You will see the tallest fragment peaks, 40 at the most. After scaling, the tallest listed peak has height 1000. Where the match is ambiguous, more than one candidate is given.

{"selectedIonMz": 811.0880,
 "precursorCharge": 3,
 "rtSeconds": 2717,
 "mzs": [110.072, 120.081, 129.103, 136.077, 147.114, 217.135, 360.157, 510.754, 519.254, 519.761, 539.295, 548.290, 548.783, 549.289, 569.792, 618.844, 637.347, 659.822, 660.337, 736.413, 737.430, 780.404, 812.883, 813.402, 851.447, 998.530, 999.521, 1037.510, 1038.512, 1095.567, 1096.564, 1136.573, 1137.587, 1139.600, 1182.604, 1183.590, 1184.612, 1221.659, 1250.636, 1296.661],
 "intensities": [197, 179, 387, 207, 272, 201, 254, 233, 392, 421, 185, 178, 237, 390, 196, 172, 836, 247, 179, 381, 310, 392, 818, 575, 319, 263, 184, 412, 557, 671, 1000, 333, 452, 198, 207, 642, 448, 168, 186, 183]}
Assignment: DPVARPGQSEVISPFDVPVHER
Confidence: 0.90
PTMs: none
Mass error: +5.3 ppm
Intensity explained: 37%
Backbone bonds with an ion: 9 of 21
From protein: Small ribosomal subunit protein uS4m (NAM9, P27929)
Protein positions: 455-476
Protein's organism: Saccharomyces cerevisiae
Neutral mass: 2430.242 Da
Peaks accounted for:
* 110.072 = imm. H
* 120.081 = imm. F
* 360.157 = internal PFD
* 510.754 = b10-NH3^2
* 519.254 = b10^2
* 539.295 = b5
* 548.290 = y9^2
* 637.347 = y5
* 660.337 = b13-NH3^2
* 736.413 = y6
* 851.447 = y7
* 998.530 = y8
* 1037.510 = b10
* 1095.567 = y9
* 1136.573 = b11
* 1182.604 = y10

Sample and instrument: Taxonomy: Saccharomyces cerevisiae. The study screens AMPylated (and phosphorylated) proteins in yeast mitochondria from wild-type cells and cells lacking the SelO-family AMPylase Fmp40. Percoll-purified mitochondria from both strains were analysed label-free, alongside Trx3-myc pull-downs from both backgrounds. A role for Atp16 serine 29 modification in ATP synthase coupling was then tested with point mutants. Sample conditions: material: mitochondria; genotype: wild type; method: Orbitrap Exploris 480, DDA positive mode. Digestion: trypsin. Fragmentation mode: HCD.